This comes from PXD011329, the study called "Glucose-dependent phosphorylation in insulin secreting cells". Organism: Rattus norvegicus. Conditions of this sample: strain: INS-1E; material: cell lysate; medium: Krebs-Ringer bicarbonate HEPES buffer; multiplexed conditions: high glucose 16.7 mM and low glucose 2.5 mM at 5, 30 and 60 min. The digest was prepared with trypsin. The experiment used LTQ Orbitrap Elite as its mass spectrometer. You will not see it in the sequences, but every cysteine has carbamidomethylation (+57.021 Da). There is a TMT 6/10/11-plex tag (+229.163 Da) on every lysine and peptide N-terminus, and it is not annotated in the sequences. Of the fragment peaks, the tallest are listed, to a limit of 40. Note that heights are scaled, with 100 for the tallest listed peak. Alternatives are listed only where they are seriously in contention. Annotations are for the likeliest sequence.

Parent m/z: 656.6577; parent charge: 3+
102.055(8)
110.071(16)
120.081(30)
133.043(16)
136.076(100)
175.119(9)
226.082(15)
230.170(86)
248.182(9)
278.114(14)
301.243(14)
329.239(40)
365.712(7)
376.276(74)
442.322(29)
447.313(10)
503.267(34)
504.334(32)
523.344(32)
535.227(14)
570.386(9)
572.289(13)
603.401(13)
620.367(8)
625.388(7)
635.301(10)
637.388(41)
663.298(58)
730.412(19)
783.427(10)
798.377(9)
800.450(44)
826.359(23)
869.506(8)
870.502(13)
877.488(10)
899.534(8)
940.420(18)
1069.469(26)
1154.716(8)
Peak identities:
- y1, 376.276
- y2, 523.344
- y3, 637.388
- y4, 800.450
- b3, 503.267
- b4, 663.298
- b5, 826.359
- y3-17, 620.367
- y4-17, 783.427
- a4, 635.301
- internal YN, 278.114
- immonium E, 102.055
- immonium F, 120.081
- immonium C(cam), 133.043
- immonium Y, 136.076
- whole tag, 230.170
ID: SADCYNEVYNFK
Certainty: firm, 99%
PTMs: only the fixed ones | Formula: C82[13C]8H132N18[15N]2O27S | Matched intensity: 62% | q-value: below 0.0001 | Protein: Transmembrane protein 87A (Predicted) (Tmem87a, A6HPI7) | Protein positions: 123-134 | Organism: Rattus norvegicus | Measured neutral mass: 1966.951 Da | Residues whose order the peaks leave open: S1-D3, N6-V8